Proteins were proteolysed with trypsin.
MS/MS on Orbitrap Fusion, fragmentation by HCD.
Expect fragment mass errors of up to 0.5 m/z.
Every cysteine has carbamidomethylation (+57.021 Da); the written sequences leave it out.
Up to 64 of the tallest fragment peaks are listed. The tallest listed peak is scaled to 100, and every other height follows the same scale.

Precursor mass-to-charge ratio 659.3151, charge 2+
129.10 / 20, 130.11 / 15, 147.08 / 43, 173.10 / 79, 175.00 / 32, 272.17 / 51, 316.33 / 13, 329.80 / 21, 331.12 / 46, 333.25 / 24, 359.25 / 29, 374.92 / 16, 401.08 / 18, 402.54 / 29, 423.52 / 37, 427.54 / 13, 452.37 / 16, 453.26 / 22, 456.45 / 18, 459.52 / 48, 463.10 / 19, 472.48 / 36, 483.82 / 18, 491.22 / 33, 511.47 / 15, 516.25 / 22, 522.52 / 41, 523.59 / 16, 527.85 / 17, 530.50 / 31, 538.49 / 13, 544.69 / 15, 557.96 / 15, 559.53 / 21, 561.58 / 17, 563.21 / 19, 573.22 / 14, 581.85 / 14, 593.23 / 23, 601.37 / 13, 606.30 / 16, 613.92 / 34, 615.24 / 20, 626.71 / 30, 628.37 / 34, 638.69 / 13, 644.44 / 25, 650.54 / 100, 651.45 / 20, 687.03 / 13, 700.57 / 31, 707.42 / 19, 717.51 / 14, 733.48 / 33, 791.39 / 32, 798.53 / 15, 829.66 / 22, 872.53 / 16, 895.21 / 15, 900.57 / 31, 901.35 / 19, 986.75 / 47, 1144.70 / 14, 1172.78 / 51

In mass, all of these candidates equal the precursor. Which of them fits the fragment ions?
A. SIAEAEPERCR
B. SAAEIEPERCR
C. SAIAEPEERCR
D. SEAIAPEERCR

A

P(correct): 0.99
Marked peaks: 173.10 = a2, 175.00 = y1, 272.17 = b3, 359.25 = y5++, 401.08 = b4, 459.52 = y7++, 472.48 = b5, 491.22 = y3, 559.53 = y9++, 601.37 = b6, 650.54 = p-H2O++, 717.51 = y5